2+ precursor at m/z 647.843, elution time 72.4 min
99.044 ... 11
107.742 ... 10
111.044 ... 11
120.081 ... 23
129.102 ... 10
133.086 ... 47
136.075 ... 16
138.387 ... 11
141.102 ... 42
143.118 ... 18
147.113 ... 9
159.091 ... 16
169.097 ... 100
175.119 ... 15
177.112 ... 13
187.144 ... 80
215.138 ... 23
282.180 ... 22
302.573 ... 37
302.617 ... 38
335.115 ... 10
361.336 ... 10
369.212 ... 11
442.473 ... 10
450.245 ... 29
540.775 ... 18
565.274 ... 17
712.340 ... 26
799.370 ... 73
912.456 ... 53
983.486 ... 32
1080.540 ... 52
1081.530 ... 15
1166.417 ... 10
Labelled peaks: 120.08 [Imm-F] | 141.10 [int PA-CO] | 169.10 [int PA] | 175.12 [y1] | 187.14 [a2] | 215.14 [b2] | 282.18 [int LPA] | 369.21 [int PAIS] | 450.25 [y4] | 540.78 [y10²⁺] | 565.27 [y5] | 712.34 [y6] | 799.37 [y7] | 912.46 [y8] | 983.49 [y9] | 1080.54 [y10]
Best candidate: TLPAISFDGFAR
Est. probability: 99%
Lower-ranked matches: none found
Mods: none; Formula: C60H91N15O17; Calculated mass: 1293.6717 Da; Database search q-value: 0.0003; From protein: Uncharacterized protein (ASPBRDRAFT_193969, A0A1L9UUE7); Residues: 18-29; Taxon: Aspergillus brasiliensis; Measured neutral mass: 1293.671 Da; Order not shown by the fragments: T1-L2, G9-A11

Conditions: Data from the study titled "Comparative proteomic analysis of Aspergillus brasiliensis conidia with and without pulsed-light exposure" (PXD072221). Organism of origin: Aspergillus brasiliensis CBS 101740. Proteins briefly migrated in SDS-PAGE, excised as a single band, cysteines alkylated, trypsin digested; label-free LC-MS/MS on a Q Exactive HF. Conditions of this sample: strain: CBS 101740; material: conidia; treatment: untreated control; dose: 0 J/cm2. Peptides were produced with trypsin as the protease. The instrument in this experiment was Q Exactive HF.